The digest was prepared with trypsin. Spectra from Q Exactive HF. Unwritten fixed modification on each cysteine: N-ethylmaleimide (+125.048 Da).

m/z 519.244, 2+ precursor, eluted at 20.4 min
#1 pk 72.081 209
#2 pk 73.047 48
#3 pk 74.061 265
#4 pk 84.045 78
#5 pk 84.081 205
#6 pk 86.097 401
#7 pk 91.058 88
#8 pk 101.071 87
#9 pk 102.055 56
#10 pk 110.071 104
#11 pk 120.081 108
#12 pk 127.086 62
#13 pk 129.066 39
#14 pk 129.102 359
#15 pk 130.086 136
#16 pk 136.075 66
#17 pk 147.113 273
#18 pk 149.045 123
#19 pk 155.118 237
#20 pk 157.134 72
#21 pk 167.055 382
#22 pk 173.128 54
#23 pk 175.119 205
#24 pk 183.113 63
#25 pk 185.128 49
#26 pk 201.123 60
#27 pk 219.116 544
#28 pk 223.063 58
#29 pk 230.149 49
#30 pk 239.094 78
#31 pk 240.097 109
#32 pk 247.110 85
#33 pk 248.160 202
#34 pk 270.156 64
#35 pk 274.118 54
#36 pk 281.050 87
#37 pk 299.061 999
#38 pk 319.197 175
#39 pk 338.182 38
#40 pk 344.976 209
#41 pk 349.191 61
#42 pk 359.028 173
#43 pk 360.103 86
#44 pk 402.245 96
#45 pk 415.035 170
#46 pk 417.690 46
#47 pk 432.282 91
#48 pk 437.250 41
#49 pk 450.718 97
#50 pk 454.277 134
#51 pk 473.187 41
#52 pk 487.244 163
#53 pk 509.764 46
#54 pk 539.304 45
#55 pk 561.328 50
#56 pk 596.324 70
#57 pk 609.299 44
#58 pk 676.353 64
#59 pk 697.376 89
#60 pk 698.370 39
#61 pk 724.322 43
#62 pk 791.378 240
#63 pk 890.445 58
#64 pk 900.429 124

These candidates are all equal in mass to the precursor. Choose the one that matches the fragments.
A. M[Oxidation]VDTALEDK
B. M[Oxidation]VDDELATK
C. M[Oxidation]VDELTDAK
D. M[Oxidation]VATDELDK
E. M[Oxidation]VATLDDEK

Answer: B

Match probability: 0.99
Peak identities: 72.081 [imm. V], 74.061 [imm. T], 84.045 [imm. E-H2O], 84.081 [imm. K-NH3], 86.097 [imm. L/I], 102.055 [imm. E], 129.102 [y1-H2O], 130.086 [y1-NH3], 147.113 [y1], 183.113 [b2-CH4SO], 219.116 [a2], 230.149 [y2-H2O], 247.110 [b2], 248.160 [y2], 319.197 [y3], 360.103 [internal DDE], 432.282 [y4], 473.187 [internal DDEL], 487.244 [precursor-CH4SO(2+)], 561.328 [y5], 676.353 [y6], 791.378 [y7], 890.445 [y8]